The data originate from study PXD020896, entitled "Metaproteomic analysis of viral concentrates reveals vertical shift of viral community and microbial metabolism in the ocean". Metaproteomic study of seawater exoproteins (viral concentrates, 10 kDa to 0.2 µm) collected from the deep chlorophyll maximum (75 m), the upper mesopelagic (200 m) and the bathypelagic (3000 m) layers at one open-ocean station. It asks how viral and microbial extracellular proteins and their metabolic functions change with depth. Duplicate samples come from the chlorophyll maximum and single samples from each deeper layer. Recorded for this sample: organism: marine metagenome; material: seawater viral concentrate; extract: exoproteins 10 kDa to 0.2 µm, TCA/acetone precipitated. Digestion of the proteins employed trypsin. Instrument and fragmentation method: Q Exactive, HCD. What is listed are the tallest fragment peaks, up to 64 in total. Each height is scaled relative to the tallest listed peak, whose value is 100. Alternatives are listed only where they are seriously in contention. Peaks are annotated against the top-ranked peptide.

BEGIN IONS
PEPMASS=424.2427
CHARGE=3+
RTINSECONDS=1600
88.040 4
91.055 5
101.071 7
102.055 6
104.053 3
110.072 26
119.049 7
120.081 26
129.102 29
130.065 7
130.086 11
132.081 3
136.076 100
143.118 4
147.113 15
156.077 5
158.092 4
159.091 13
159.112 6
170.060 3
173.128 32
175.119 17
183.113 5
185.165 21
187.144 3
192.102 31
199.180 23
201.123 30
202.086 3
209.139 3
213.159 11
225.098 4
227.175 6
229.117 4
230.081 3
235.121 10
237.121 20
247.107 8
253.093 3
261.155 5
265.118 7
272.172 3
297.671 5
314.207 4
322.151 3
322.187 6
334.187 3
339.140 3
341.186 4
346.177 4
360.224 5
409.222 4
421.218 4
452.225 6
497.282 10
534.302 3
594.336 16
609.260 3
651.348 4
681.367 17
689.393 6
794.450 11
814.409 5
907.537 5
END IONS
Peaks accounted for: y1 +K (147.113), y2 +N (261.155), y3 +V (360.224), y4 +H (497.282), y5 +P (594.336), y5++ (297.671), y6 +S (681.367), y6++ (341.186), y7 +I (794.450), y8 +L (907.537), b2 +YT (265.118), y1-H2O (129.102), y1-NH3 (130.086), b2-H2O (247.107), b3-H2O (346.177), a2 (237.121), int TV-CO (173.128), int TV-H2O (183.113), int VL-CO (185.165), int LI-CO (199.180), int TV (201.123), int VL (213.159), int LI (227.175), int PH (235.121), int TVL (314.207), int SPH (322.151), int PHV (334.187), int SPHV (421.218), H immonium (110.072), Y immonium (136.076)
Putative IDs: {"YTVLISPHVNK": 0.99}
Monoisotopic mass: 1269.7081 Da
Cleavages seen: 9 of 10
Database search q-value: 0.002
Neutral mass: 1269.706 Da
Order not fixed by the main ion series: Y1-T2